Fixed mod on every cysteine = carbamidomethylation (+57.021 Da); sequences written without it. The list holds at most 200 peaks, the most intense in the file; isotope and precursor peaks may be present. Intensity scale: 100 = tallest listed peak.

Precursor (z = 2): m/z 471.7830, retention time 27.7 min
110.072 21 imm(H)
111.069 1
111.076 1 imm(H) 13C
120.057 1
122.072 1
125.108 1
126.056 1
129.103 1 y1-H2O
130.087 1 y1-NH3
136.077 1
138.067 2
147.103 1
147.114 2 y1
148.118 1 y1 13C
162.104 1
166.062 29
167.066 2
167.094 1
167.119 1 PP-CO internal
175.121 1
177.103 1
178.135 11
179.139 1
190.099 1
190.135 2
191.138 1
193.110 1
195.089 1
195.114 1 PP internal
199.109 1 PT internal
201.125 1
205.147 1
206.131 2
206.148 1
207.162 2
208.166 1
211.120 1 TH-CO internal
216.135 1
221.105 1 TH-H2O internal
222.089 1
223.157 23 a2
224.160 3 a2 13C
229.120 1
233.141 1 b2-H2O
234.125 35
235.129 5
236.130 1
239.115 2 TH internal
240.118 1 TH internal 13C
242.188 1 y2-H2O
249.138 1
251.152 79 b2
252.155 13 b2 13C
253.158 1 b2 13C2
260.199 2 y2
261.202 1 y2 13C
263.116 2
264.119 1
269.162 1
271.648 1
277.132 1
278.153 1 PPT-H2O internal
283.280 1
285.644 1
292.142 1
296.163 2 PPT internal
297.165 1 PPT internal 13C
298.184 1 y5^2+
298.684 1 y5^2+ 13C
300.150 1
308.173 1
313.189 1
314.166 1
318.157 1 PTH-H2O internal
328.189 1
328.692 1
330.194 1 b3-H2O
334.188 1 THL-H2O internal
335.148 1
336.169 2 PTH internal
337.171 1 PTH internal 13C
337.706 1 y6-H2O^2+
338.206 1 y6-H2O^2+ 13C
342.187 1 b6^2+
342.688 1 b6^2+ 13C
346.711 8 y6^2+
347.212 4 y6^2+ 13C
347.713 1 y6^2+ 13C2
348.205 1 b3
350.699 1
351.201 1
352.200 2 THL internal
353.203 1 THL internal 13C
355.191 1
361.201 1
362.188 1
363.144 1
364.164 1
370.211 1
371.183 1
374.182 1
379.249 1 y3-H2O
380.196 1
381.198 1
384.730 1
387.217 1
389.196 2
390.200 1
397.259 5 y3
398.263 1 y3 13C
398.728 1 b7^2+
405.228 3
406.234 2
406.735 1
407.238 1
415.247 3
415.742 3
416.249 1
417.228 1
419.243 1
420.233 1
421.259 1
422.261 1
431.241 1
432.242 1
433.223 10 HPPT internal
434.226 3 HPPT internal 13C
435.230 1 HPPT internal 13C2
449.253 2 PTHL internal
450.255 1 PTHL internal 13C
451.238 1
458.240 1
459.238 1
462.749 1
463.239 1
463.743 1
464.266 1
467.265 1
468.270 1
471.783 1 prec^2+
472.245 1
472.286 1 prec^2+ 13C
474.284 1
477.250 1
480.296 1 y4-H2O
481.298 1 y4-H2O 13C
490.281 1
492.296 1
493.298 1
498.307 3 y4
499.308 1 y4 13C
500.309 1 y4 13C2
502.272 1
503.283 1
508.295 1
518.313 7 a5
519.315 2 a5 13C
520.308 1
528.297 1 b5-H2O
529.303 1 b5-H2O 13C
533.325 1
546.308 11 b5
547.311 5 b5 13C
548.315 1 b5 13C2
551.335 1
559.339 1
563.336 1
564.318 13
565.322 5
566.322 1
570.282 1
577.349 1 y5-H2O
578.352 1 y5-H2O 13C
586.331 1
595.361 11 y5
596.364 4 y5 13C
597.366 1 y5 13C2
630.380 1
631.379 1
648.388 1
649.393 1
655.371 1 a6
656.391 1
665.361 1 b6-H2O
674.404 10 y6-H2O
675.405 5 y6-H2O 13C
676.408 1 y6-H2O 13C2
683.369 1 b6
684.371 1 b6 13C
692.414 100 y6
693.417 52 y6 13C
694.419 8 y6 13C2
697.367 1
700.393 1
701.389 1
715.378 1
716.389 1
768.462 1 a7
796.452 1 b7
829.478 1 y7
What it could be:
1. LHPPTHLK 99%
Modifications: none
Formula: C44H71N13O10
Precursor error: +7.2 ppm
Backbone bonds with an ion: 7 of 7
Measured neutral mass: 941.551 Da
Order not fixed by the main ion series: none

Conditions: This sample is of Homo sapiens origin. Peptide fragmentation: HCD.